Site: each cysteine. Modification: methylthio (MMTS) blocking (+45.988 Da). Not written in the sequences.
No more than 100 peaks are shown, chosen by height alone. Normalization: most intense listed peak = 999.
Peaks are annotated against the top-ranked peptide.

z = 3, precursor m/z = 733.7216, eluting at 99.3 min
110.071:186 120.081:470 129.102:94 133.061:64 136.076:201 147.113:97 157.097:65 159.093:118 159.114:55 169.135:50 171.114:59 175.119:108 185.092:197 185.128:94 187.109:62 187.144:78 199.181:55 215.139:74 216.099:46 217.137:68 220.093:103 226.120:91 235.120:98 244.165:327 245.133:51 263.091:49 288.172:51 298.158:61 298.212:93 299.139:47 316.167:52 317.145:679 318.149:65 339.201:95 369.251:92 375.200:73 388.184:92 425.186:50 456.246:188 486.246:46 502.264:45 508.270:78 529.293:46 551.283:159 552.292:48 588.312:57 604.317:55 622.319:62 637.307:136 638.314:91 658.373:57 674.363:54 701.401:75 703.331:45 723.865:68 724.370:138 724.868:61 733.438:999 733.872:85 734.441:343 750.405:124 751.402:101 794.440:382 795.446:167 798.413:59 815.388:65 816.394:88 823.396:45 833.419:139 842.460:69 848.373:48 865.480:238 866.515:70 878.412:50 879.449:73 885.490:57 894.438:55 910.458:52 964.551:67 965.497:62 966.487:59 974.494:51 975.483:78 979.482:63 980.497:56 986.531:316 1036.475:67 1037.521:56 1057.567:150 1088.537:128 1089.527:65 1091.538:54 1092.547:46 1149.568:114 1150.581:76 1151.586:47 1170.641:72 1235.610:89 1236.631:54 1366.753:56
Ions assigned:
* 147.113 = y1 +K
* 244.165 = y2 +P
* 456.246 = y4 +PD
* 794.440 = y7 +PQI
* 865.480 = y8 +A
* 964.551 = y9 +V
* 1366.753 = y13
* 833.419 = b9
* 1088.537 = b12 +PTG
* 1235.610 = b13 +F
* 129.102 = y1-18
* 816.394 = b9-17
* 339.201 = internal PQI
* 502.264 = internal PTGFV
* 551.283 = internal PQIPD
* 120.081 = imm. F
* 795.446 = y7 isotope
Best candidate: FGSSVAGNIPTGFVAPQIPDPK (90%)
Modified residues: none
Monoisotopic mass: 2198.1372 Da
Backbone bonds with an ion: 8 of 21
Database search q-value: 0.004
Source protein: Sulfate anion transporter 1 (Slc26a1, P45380)
Location: 319-340

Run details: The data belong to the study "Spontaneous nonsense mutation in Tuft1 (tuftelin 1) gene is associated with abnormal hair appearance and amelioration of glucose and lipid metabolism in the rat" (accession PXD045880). The biological source of the sample is Rattus norvegicus. Sample conditions: strain: BXH6 recombinant inbred; material: liver; genotype: wild type. Protease used: trypsin. Fragment spectra were generated by HCD and measured on Orbitrap Exploris 480.